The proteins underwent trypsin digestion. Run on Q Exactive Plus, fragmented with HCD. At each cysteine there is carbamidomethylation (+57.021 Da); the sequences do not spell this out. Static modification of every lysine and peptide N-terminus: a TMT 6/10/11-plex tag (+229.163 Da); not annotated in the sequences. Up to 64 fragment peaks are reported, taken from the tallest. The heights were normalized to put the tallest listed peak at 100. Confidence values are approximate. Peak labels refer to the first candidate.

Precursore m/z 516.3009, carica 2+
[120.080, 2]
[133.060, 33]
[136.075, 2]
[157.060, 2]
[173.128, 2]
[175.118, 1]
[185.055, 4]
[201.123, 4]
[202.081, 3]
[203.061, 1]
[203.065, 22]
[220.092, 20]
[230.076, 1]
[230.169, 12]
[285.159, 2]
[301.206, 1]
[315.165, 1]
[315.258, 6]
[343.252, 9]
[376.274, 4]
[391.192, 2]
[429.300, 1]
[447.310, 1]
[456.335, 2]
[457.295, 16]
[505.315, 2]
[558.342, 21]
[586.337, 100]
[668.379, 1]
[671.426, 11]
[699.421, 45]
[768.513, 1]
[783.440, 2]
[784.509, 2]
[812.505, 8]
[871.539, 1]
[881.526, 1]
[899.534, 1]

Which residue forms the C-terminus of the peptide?
N, asparagine.

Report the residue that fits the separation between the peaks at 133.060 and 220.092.
The spacing of 87.032 matches serine (S), whose residue mass is 87.032.

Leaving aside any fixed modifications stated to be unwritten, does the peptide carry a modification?
No reportable modification.

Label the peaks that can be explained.
m/z 133.060: y1
m/z 173.128: int. LS-CO
m/z 201.123: int. LS
m/z 202.081: y2-H2O
m/z 203.065: y2-NH3
m/z 220.092: y2
m/z 230.169: intact tag
m/z 315.165: y3-H2O
m/z 315.258: a1
m/z 343.252: b1
m/z 429.300: a2
m/z 457.295: b2
m/z 558.342: a3
m/z 586.337: b3
m/z 671.426: a4
m/z 699.421: b4
m/z 784.509: a5
m/z 812.505: b5
m/z 871.539: a6
m/z 881.526: b6-H2O
m/z 899.534: b6

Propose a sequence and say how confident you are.
INEILSN
Estimated probability: 0.99

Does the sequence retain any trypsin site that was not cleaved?
Count: 0.

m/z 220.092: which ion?
The peak at m/z 220.092 is y2: the last 2 residues (SN), charge 1+.

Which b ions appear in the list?
b1, b2, b3, b4, b5 and b6.

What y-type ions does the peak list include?
y1 and y2.